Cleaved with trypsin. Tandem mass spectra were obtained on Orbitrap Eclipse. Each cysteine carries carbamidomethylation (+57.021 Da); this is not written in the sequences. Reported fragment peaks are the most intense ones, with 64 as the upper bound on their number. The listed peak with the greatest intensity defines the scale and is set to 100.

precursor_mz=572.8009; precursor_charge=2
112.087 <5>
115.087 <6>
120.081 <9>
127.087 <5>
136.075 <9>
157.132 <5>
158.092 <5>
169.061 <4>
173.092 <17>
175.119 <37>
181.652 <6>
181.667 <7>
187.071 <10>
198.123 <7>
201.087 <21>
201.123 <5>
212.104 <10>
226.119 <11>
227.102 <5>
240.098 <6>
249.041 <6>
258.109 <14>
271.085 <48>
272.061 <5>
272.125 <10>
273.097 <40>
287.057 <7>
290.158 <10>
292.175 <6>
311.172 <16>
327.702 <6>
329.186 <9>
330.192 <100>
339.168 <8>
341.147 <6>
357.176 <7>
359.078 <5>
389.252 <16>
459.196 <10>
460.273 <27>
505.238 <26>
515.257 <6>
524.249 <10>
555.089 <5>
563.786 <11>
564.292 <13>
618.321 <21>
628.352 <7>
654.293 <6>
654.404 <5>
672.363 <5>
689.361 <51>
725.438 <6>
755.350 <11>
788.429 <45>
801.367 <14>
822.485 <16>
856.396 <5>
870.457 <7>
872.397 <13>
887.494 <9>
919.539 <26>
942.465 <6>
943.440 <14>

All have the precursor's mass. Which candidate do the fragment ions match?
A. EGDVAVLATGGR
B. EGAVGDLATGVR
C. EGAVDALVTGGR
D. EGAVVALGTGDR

D fits best.

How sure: 99%
Peak assignments:
m/z 112.087: imm R-17
m/z 158.092: y1-17
m/z 169.061: b2-18
m/z 175.119: y1
m/z 187.071: b2
m/z 240.098: b3-18
m/z 258.109: b3
m/z 339.168: b4-18
m/z 357.176: b4
m/z 505.238: y5
m/z 564.292: prec-17^2+
m/z 618.321: y6
m/z 689.361: y7
m/z 788.429: y8
m/z 870.457: y9-17
m/z 887.494: y9
Probably co-isolated: REWPADTIR/2 at m/z 572.30, with y3 389.252, y6 672.363, b6 755.350, b7 856.396